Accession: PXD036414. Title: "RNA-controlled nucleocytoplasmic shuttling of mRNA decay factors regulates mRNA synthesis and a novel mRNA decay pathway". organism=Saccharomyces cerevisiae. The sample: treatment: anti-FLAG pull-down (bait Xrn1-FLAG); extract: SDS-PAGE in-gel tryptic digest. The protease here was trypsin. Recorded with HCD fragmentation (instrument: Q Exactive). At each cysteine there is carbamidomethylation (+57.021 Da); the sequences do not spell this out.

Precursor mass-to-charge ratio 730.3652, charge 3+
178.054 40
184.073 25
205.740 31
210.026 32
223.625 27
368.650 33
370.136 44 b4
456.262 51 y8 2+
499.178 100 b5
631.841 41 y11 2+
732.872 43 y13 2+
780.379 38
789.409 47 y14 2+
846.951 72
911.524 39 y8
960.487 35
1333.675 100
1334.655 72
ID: [Gln->pyro-Glu]-QGSNELLDSHVDPDEKPVVK - fairly high, 90%
Modified residues: cyclisation to pyroglutamate on the N-terminus | Elemental formula: C94H149N25O35 | Theoretical neutral mass: 2188.0648 Da | Precursor mass error: +4.1 ppm | Explained intensity: 42% | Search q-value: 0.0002 | From protein: Nonsense-mediated mRNA decay protein 5 (NMD5, P46970) | Residues the ladder does not order: Q1-N4, D8-S9, H10-D12, P13-K20